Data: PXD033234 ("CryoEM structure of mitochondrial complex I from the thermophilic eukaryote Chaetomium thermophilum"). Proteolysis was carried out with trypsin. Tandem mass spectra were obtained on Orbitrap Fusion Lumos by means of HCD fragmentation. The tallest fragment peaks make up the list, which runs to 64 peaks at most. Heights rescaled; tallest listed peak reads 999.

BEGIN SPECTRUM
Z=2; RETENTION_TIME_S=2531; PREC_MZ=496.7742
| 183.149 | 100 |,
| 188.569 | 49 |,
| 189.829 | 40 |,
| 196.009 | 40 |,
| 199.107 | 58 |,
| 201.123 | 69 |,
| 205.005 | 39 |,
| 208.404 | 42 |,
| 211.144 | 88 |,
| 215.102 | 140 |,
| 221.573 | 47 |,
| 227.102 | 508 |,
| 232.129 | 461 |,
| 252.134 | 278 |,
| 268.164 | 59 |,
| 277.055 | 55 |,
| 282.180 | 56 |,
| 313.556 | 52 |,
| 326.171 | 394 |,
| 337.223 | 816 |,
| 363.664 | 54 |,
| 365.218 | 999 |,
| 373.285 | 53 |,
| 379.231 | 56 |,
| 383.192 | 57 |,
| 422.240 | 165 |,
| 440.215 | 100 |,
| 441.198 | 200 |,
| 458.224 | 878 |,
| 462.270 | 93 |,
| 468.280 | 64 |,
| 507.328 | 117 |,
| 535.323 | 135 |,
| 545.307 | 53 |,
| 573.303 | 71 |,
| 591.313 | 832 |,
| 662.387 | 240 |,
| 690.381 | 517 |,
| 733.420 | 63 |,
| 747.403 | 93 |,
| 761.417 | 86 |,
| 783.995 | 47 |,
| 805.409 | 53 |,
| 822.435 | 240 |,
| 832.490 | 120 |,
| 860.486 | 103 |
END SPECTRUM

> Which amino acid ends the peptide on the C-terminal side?
Asparagine, i.e. N.

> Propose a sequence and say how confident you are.
1. GIPGPLPEVN (secure)

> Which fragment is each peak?
  215.10 y(2)-NH3
  232.13 y(2)
  252.13 int PGP
  268.16 b(3)
  326.17 int PEV
  365.22 int IPGP
  422.24 b(5)
  440.22 y(4)-H2O
  441.20 y(4)-NH3
  458.22 y(4)
  462.27 int PGPLP
  507.33 a(6)
  535.32 b(6)
  591.31 int PGPLPE
  733.42 a(8)
  761.42 b(8)
  805.41 y(8)-NH3
  822.44 y(8)
  832.49 a(9)
  860.49 b(9)